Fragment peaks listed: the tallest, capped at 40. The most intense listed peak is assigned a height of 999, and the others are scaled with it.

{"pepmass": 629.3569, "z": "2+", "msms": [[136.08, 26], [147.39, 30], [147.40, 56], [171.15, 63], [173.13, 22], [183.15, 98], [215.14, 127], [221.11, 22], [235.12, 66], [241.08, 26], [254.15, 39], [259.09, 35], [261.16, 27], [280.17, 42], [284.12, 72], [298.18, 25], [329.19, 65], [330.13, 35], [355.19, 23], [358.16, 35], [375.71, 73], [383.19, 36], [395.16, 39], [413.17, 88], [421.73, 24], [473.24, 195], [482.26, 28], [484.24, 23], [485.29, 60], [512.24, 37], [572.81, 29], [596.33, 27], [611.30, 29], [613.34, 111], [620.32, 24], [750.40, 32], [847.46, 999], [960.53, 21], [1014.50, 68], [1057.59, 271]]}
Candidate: LSPLPHQGVPGR
Confidence: near certain
Lower-ranked matches: none close
Chemical formula: C56H92N18O15; Precursor error: +0.2 ppm; Share of listed intensity explained: 60%; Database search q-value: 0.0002; Taxon: Trichoplusia ni; Order not shown by the fragments: G8-V9, P10-R12
Fragment ions:
173.13	a2
235.12	internal PH
254.15	internal GVP
280.17	b3-H2O
298.18	b3
329.19	y3
375.71	y7++
485.29	y5
572.81	y11++
596.33	y6-NH3
613.34	y6
750.40	y7
847.46	y8
960.53	y9
1057.59	y10

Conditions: The study covers Spodoptera frugiperda and Trichoplusia ni. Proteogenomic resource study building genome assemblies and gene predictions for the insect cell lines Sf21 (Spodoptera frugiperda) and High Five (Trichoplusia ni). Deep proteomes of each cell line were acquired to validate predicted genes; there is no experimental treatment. Recorded for this sample: strain: High Five; material: cells; extract: tryptic peptides, high pH reversed-phase prefractionated; method: MaxQuant Andromeda peak list, HCD FTMS. The proteins underwent trypsin digestion. Charge deconvolution was applied to those fragments whose charge was readable.